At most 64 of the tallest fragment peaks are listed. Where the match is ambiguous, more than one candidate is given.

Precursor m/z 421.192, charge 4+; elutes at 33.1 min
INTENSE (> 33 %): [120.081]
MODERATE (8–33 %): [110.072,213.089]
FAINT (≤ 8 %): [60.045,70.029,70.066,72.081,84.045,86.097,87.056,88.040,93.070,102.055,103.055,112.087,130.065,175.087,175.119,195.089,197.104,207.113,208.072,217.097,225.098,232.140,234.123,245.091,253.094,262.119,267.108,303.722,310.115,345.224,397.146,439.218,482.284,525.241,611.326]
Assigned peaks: 175.119 [y1], 232.140 [y2], 345.224 [y3], 482.284 [y4], 611.326 [y5], 439.218 [y7²⁺], 525.241 [y9²⁺], 262.119 [b2], 245.091 [b2-NH3], 234.123 [a2], 195.089 [HG internal], 197.104 [SH-CO internal], 225.098 [SH internal], 253.094 [DH internal], 267.108 [HE internal], 310.115 [HGD internal], 397.146 [SHGD internal], 60.045 [imm S], 84.045 [imm E-H2O], 86.097 [imm L/I], 87.056 [imm N], 88.040 [imm D], 102.055 [imm E], 110.072 [imm H], 112.087 [imm R-NH3], 120.081 [imm F]
Leading candidate: FNFSHGDHEEHLGR
Probability correct: 99%
PTMs: none
Formula: C73H100N24O23
Monoisotopic mass: 1680.7393 Da
Explained intensity: 86%
Cleavages seen: 8 of 13
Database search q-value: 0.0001
From protein: Pyruvate kinase (FTRO_0020520, A0A3F3GXP2)
Taxon: Fructobacillus tropaeoli
Observed mass: 1680.739 Da

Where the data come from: Sample: Fructobacillus tropaeoli. Sample conditions: strain: CRL 2034; material: cell-free extract; medium: MRSf; time: 24 h growth; extract: size-exclusion chromatography selenium peak fraction, trypsin digest. The protein sample was treated with trypsin for digestion. These are HCD spectra acquired on Q Exactive HF.